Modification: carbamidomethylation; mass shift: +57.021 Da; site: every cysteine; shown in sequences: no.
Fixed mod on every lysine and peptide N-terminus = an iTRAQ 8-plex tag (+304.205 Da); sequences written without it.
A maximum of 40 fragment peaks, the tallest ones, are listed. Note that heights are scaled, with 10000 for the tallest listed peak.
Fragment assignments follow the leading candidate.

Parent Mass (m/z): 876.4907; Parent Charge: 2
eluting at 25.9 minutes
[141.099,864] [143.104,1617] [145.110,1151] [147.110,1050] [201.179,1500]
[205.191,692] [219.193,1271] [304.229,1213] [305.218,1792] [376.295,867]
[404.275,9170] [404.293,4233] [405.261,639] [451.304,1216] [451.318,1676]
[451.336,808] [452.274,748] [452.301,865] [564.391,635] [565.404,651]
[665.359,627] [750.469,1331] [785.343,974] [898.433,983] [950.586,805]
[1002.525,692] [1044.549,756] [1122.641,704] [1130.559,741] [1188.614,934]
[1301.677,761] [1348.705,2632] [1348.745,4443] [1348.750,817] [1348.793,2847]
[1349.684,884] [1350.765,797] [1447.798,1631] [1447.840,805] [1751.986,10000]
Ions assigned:
y1: 451.318
y2: 564.391
y3: 750.469
y5: 950.586
y7: 1122.641
y9: 1348.745
b1: 404.275
b7: 1002.525
b8: 1188.614
b9: 1301.677
a1: 376.295
parent: 1751.986
Interpretation: VPEGDSLWIK 99%
Mods: only the fixed ones
Calculated monoisotopic mass: 1751.0079 Da
Precursor mass error: -23.4 ppm
Share of listed intensity explained: 48%
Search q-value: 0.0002
Observed mass: 1750.967 Da
Order not fixed by the main ion series: P2-E3, G4-D5, S6-L7

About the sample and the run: In terms of species, the sample is from Arachis hypogaea. Experimental condition: run type: fraction series; material: shell; extract: high-pH reversed-phase peptide fraction; itraq channels: mixed treatment conditions. Proteins were proteolysed with trypsin. The instrument used was TripleTOF 5600.